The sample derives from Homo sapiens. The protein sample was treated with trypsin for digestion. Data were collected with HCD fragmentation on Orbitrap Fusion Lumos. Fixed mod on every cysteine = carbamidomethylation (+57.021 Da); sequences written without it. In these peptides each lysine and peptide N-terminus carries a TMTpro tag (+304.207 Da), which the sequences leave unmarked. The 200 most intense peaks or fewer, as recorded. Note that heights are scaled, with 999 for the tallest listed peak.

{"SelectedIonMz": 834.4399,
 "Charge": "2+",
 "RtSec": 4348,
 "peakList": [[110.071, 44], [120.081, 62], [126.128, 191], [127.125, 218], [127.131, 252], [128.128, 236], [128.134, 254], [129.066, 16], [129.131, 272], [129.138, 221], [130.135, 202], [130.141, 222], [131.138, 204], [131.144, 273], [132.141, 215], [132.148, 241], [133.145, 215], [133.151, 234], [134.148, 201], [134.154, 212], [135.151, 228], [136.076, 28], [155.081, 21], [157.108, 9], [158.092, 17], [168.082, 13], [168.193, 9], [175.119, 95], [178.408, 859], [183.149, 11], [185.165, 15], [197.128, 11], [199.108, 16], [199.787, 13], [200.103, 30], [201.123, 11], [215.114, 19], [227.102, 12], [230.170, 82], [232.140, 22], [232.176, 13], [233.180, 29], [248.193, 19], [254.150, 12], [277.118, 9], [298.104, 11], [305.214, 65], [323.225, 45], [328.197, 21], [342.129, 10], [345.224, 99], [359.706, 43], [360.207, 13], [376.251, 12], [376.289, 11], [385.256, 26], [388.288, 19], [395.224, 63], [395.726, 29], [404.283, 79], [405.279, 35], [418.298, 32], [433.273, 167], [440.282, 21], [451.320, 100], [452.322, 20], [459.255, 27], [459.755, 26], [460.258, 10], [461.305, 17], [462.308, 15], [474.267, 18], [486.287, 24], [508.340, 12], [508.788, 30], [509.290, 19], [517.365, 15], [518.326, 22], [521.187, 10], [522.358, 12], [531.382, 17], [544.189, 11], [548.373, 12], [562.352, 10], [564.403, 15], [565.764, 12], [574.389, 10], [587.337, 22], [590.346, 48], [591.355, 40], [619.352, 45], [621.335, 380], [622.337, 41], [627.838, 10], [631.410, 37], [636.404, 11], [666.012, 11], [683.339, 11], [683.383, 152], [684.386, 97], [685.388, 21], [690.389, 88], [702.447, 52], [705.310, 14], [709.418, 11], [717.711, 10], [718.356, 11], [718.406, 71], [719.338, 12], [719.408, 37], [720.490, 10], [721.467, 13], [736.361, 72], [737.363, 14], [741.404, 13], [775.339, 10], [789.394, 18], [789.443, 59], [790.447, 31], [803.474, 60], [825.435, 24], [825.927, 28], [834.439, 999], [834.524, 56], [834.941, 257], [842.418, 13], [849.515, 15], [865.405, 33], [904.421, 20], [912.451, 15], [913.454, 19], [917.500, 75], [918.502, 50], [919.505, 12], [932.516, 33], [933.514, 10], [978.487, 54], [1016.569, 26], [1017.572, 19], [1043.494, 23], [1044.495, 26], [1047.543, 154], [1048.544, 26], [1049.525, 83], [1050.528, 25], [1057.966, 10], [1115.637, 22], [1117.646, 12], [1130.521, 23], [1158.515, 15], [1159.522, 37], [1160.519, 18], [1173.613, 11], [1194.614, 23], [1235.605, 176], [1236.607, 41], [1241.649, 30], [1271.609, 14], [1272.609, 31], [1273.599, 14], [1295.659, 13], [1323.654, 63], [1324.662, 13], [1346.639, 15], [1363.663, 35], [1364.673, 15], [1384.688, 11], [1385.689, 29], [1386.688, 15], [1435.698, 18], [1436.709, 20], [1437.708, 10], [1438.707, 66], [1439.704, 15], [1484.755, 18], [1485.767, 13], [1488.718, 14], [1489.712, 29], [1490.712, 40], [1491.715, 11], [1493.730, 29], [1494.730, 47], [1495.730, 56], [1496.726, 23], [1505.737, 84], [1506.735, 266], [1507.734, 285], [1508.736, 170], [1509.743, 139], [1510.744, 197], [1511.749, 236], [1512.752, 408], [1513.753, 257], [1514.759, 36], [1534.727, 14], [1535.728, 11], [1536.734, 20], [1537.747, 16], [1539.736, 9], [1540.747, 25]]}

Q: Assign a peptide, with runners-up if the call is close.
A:
  QWALEDFEIGR (confidence 99%)

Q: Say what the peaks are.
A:
175.119	y1
232.140	y2
345.224	y3
474.267	y4
621.335	y5
736.361	y6
865.405	y7
978.487	y8
1049.525	y9
1235.605	y10
433.273	b1
619.352	b2
690.389	b3
803.474	b4
932.516	b5
1047.543	b6
1194.614	b7
1323.654	b8
157.108	y1-H2O
158.092	y1-NH3
215.114	y2-NH3
328.197	y3-NH3
718.356	y6-H2O
719.338	y6-NH3
405.279	a1
1295.659	a8
825.435	p-H2O^2
825.927	p-NH3^2
834.439	p^2
521.187	EDFE internal
120.081	imm F
305.214	intact tag
126.128	tag reporter
127.125	tag reporter
127.131	tag reporter
128.128	tag reporter
128.134	tag reporter
129.131	tag reporter
129.138	tag reporter
130.135	tag reporter
130.141	tag reporter
131.138	tag reporter
131.144	tag reporter
132.141	tag reporter
132.148	tag reporter
133.145	tag reporter
133.151	tag reporter
134.148	tag reporter
134.154	tag reporter
135.151	tag reporter
622.337	y5 iso1
737.363	y6 iso1
834.941	p^2 iso1
933.514	b5 iso1
1048.544	b6 iso1
1050.528	y9 iso1
1236.607	y10 iso1
1324.662	b8 iso1

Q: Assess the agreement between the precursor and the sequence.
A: m/z calculated: 834.4393. Resulting error: +0.8 ppm.